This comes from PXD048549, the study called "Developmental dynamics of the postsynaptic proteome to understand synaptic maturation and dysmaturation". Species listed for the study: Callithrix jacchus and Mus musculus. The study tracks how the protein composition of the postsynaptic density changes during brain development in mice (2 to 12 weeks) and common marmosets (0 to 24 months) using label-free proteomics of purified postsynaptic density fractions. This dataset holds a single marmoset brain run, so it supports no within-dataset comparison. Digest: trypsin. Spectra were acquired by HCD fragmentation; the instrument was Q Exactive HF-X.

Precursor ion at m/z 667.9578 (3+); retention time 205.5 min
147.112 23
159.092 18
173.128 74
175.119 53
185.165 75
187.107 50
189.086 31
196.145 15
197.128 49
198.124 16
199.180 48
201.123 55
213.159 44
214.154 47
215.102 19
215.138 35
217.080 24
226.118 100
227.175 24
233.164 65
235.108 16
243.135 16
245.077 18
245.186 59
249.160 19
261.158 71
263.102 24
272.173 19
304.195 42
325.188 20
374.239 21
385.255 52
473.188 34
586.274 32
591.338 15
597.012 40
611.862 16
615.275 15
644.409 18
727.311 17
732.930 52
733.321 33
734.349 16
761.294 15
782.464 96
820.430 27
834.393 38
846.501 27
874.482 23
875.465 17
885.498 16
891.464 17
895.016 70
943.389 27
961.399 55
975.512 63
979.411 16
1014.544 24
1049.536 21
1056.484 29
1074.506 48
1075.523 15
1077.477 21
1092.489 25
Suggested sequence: QIFDEYENETFLC[+58.0055]HR, 90%
Mods: carboxymethylation on C13
Calculated mass: 2000.8574 Da
Intensity explained: 11%
Bonds covered: 5 of 14
Neutral mass: 2000.852 Da
Order taken from the database: Q1-E7, N8-E9, T10-F11, C13-H14
Peak identities:
y1 175.119
a2 214.154
y3 473.188
y4 586.274
b5-H2O 615.275
y6 834.393
y8 1077.477